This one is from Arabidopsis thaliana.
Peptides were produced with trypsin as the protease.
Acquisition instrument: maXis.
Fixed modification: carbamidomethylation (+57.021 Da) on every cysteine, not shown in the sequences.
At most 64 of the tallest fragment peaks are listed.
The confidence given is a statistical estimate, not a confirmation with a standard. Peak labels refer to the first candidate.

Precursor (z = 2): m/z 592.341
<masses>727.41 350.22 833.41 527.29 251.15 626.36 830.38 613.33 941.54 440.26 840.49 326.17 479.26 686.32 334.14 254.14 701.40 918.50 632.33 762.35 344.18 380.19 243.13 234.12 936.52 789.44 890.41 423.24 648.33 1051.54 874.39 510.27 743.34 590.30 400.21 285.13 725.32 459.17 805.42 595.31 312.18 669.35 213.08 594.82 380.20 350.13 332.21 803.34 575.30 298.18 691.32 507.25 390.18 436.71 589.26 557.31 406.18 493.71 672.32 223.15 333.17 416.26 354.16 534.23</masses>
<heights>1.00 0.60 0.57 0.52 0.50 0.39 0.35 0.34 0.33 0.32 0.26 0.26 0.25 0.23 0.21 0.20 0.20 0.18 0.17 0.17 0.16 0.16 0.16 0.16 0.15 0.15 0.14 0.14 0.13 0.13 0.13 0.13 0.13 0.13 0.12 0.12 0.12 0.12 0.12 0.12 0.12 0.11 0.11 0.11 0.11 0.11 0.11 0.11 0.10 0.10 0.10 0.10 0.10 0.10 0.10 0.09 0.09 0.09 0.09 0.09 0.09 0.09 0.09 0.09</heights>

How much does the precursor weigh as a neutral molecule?
The value is 1182.667 Da, the product of (m/z − 1.00728) and 2.

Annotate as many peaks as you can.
{"y4": 440.26, "y5": 527.29, "y6": 626.36, "y7": 727.41, "y8": 840.49, "y9": 941.54, "b2": 243.13, "b3": 344.18, "y4-NH3": 423.24, "y5-NH3": 510.27, "b3-H2O": 326.17}

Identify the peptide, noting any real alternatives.
LETITVSPAPR - 99%